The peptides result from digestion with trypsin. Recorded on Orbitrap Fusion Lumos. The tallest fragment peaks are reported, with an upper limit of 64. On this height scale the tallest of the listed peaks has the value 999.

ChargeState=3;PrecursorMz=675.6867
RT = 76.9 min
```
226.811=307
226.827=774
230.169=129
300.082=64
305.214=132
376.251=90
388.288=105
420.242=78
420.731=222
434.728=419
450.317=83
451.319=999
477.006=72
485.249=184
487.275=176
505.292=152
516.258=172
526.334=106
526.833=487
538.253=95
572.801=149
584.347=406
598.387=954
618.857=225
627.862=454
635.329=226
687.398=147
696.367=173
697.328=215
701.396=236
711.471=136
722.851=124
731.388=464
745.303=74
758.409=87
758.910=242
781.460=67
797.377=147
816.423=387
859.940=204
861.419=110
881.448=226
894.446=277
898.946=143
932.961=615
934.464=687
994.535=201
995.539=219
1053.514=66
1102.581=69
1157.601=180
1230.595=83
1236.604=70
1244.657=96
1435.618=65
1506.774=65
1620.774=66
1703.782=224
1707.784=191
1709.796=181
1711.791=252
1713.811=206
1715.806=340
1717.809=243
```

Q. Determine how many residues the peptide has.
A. Its length is 14 residues.

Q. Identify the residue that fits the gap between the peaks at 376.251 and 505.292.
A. The gap amounts to 129.041; the matching residue is glutamate (E) at residue mass 129.043.

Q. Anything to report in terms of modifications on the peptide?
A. Yes (a TMTpro tag on the N-terminus).

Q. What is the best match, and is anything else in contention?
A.
  [TMTpro]-AEPEHYLALPDFYR (confident, 99%)

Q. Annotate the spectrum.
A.
305.21	cleaved tag
376.25	b1
434.73	b5^2
485.25	y3
505.29	b2
516.26	b6^2
572.80	b7^2
697.33	y5
731.39	b4
881.45	y7
994.54	y8
995.54	y8 iso1
1157.60	y9

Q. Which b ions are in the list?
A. b1, b2, b4, b5, b6 and b7.

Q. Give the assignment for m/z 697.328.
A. m/z 697.328 represents y5, namely the last 5 residues (PDFYR), charge 1+.